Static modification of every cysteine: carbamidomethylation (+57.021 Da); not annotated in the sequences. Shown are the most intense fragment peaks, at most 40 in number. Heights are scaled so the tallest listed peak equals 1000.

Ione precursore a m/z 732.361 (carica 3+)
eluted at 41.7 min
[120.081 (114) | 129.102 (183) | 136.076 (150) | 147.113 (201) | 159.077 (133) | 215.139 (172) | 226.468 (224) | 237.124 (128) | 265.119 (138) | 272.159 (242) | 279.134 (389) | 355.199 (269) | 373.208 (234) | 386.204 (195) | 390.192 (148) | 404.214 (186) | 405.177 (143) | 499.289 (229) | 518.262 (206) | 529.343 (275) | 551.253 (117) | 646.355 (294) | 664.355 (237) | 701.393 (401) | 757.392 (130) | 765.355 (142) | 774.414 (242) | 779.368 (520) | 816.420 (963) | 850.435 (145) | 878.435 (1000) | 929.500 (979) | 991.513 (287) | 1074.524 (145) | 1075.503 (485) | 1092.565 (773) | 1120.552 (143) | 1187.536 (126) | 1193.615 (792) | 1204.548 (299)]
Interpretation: LGEHNIDVLEGGE[Dehydrated]QFIDAEK 30%; LGEHNIDVLEGGEQFID[Dehydrated]AEK 5%
Fragment ions under the best match: 120.081 (immonium F), 129.102 (y1-H2O), 147.113 (y1), 272.159 (a3), 390.192 (b7++), 551.253 (b5), 779.368 (b7), 850.435 (y7), 878.435 (b8), 991.513 (b9), 1075.503 (y10), 1092.565 (a10), 1120.552 (b10), 1187.536 (y11-NH3), 1204.548 (y11)

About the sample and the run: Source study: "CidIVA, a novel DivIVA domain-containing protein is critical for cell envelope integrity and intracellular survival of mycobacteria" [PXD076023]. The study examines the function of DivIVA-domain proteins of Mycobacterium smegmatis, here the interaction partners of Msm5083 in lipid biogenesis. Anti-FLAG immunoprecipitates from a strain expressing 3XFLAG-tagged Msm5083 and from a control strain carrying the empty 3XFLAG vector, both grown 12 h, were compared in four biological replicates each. Digestion: trypsin. Setup: orbitrap, HCD.